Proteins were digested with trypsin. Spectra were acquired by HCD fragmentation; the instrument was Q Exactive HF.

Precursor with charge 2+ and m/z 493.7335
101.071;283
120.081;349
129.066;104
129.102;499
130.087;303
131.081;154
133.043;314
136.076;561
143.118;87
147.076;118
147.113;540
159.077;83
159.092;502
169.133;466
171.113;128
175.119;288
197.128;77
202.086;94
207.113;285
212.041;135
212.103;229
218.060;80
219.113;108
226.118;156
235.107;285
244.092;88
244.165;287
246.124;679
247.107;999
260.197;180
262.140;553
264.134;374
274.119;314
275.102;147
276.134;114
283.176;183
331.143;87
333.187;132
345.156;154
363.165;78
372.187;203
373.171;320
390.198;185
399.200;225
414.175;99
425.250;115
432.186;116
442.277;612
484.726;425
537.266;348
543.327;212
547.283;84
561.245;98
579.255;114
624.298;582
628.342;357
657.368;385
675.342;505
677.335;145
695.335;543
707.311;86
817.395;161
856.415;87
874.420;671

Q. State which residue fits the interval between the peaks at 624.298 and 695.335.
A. That is a gap of 71.037, so it matches alanine (A) (residue mass 71.037).

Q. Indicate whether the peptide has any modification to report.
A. The answer is no.

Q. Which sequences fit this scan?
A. QYASFQDK, probability 99%

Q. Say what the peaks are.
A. 147.11 y1+ +K; 262.14 y2+ +D; 390.20 y3+ +Q; 537.27 y4+ +F; 624.30 y5+ +S; 695.34 y6+ +A; 363.17 b3+ +QYA; 129.10 y1-H2O+; 130.09 y1-NH3+; 372.19 y3-H2O+; 373.17 y3-NH3+; 274.12 b2-H2O+; 275.10 b2-NH3+; 345.16 b3-H2O+; 432.19 b4-H2O+; 579.26 b5-H2O+; 707.31 b6-H2O+; 101.07 a1+; 264.13 a2+; 484.73 precursor-H2O++; 120.08 immonium F; 136.08 immonium Y
Looks chimeric with: IGC[+57.0215]NTPAVR/2 at m/z 494.26, with 171.11 b2+; 175.12 y1+; 331.14 b3+; 442.28 y4+; 543.33 y5+; 657.37 y6+; 817.40 y7+; 874.42 y8+